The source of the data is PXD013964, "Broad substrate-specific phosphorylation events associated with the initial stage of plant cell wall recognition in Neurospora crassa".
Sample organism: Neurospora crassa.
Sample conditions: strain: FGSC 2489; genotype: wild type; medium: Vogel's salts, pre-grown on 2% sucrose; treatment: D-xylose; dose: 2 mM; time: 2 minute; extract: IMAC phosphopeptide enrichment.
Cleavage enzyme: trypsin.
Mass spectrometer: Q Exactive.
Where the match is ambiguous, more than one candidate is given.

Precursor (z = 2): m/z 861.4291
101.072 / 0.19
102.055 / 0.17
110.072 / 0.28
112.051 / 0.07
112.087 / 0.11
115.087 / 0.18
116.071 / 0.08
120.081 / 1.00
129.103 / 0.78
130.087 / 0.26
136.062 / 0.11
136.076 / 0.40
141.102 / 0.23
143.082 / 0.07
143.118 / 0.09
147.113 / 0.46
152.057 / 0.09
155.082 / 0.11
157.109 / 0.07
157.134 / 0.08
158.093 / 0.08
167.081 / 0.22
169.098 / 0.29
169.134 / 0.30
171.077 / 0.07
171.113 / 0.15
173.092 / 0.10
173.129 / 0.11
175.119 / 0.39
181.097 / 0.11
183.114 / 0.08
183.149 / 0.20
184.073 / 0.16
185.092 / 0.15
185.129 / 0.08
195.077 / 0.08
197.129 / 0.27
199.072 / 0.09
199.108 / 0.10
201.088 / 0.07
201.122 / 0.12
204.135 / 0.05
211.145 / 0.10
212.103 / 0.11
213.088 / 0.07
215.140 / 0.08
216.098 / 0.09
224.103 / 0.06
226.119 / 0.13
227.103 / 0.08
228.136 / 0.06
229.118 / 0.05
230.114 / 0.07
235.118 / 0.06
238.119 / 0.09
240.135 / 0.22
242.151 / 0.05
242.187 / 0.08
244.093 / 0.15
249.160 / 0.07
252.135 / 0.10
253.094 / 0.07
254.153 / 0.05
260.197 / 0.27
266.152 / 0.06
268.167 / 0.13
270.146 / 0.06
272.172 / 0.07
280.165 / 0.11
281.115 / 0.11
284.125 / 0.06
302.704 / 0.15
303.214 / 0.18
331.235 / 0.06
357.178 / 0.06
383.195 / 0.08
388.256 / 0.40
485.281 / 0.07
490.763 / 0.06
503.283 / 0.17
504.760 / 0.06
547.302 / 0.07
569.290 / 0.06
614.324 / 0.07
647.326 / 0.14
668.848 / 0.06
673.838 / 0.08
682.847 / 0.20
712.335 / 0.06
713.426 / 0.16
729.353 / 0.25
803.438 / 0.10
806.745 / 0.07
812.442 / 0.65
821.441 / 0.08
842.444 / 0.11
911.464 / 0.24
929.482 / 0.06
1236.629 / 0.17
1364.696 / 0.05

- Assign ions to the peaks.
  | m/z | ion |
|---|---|
| 129.103 | y1-H2O |
| 812.442 | p-H3PO4(2+) |
| 147.113 | y1 |
| 388.256 | y4 |
| 260.197 | y2 |
| 130.087 | y1-NH3 |
| 729.353 | b6 |
| 911.464 | b8-H3PO4 |
| 682.847 | b13-H3PO4(2+) |
| 1236.629 | b11-H3PO4 |
| 503.283 | y5 |
| 102.055 | imm E |
| 713.426 | y7 |
| 244.093 | int. DGA |
| 647.326 | b12-H3PO4(2+) |
| 112.087 | imm R-NH3 |
| 842.444 | b7 |
| 383.195 | int. PIDG |
| 242.187 | y2-H2O |
| 485.281 | b4 |
| 614.324 | b5 |
| 504.760 | b9-H3PO4(2+) |
| 357.178 | int. IDGA |
| 331.235 | y3 |
| 242.151 | int. GAL |

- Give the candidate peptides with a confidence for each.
  * RKAEEDLS[Phospho]PIDGALK, near certain, 99%

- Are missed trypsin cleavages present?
  Yes, 2; the enzyme did not cut after R1 and K2.

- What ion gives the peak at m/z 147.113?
  m/z 147.113 is y1: the last residue (K), charge 1+.

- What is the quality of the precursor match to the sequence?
  By calculation the m/z is 861.4271, which means an error of +2.3 ppm.

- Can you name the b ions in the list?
  b4, b5, b6 and b7.